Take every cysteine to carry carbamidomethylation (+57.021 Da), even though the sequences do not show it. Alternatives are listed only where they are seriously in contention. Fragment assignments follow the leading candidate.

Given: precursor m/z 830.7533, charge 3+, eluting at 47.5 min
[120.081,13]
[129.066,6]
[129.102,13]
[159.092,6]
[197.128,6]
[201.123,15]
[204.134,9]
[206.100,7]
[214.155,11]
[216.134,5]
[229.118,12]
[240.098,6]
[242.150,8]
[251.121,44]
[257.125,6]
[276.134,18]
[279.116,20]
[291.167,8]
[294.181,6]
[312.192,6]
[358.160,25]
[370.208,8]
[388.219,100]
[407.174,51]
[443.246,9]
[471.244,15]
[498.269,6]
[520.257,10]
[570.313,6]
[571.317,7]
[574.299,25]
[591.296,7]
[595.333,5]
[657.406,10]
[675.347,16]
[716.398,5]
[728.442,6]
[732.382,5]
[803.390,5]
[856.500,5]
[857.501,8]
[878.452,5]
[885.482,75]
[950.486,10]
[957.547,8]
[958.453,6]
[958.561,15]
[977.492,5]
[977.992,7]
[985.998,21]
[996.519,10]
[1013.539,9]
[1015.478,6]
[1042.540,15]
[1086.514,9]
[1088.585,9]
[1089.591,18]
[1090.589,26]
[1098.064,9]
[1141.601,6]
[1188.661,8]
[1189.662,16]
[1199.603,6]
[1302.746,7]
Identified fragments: 204.134 -> y2 +GK | 291.167 -> y3 +S | 388.219 -> y4 +P | 574.299 -> y5 +W | 675.347 -> y6 +T | 885.482 -> y8 +PL | 443.246 -> y8 2+ | 1013.539 -> y9 +Q | 1141.601 -> y10 +Q | 878.452 -> y15 2+ | 950.486 -> y17 2+ +GS | 985.998 -> y18 2+ +A | 1042.540 -> y19 2+ +I | 279.116 -> b2 +MF | 407.174 -> b3 +Q | 520.257 -> b4 +I | 591.296 -> b5 +A | 803.390 -> b14 2+ | 129.102 -> y1-H2O | 370.208 -> y4-H2O | 996.519 -> y9-NH3 | 498.269 -> y9-H2O 2+ | 977.492 -> y18-NH3 2+ | 1098.064 -> y20-NH3 2+ | 251.121 -> a2 | 129.066 -> int. AG | 214.155 -> int. QI-CO | 216.134 -> int. SK | 242.150 -> int. QI | 257.125 -> int. QQ | 276.134 -> int. FQ | 294.181 -> int. PLT-H2O | 312.192 -> int. PLT | 120.081 -> Imm-F | 159.092 -> Imm-W | 977.992 -> y18-NH3 2+ 13C
Candidates, best first:
1) MFQIAGSKTQEQQQPLTWPSGK	99%
Modifications: none; Formula: C110H172N30O34S; Error: +0.3 ppm; Explained intensity: 68%; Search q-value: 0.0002; Stretches of unproven order: M1-F2, G6-S7, K8-Q12, P15-L16, G21-K22
Probable second peptide in the scan: DIELVMTQAGVTRPK, 2+, precursor 829.45. Ions: 229.118 -> b2 | 358.160 -> b3 | 471.244 -> b4 | 570.313 -> b5 | 657.406 -> y6 | 728.442 -> y7 | 856.500 -> y8 | 957.547 -> y9 | 1088.585 -> y10

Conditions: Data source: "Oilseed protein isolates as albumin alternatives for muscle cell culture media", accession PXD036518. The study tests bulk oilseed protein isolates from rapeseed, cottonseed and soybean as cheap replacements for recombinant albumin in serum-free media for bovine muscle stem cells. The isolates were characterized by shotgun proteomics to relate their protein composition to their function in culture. Sample details: organism: Brassica napus; material: rapeseed protein isolate; extract: alkaline extraction, acid precipitation, soluble at pH 7.2, ultrafiltration 3 kDa. Proteins were proteolysed with trypsin. MS2 spectra: HCD, acquired on Orbitrap Exploris 480.